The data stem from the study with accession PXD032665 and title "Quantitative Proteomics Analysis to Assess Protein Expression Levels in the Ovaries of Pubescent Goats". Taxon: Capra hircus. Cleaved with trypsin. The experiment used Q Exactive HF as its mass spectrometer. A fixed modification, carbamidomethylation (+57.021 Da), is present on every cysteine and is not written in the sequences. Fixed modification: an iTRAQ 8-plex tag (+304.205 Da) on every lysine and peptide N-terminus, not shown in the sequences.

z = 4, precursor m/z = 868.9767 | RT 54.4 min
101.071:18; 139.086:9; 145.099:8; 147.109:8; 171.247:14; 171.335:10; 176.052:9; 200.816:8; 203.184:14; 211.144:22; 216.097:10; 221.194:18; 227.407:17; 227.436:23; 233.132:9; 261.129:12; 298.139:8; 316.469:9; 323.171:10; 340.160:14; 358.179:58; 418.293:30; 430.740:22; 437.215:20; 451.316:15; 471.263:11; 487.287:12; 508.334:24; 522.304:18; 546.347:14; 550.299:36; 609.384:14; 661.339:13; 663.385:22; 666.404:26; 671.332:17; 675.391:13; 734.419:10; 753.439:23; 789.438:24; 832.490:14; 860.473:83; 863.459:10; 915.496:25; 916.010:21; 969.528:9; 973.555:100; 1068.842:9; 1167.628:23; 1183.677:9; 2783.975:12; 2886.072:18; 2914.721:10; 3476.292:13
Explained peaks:
* 101.07 = immonium Q
* 211.14 = internal LP
* 216.10 = internal QS
* 298.14 = internal AEP
* 323.17 = internal PPQ
* 340.16 = internal PQN
* 358.18 = internal PLM(ox)
* 418.29 = b1
* 437.22 = internal PPQN
* 451.32 = y1
* 471.26 = internal LPLM(ox)
* 508.33 = y2
* 546.35 = b2
* 550.30 = internal PPQNL
* 609.38 = y3
* 666.40 = y4
* 675.39 = b3
* 753.44 = y5
* 789.44 = b4
* 860.47 = b5
* 915.50 = y15^2
* 973.56 = b6
* 1167.63 = y9
* 1183.68 = b8
Possible identities: {"IQENALPLM(ox)LAEPPQNLIAQSQSGTGK": 0.99}
PTMs: oxidation on M9
Error: -2.3 ppm
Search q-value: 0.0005
Protein: RNA helicase (DDX19B, A0A452DSJ1)
Protein positions: 118-144
Protein's organism: Capra hircus
Observed mass: 3471.878 Da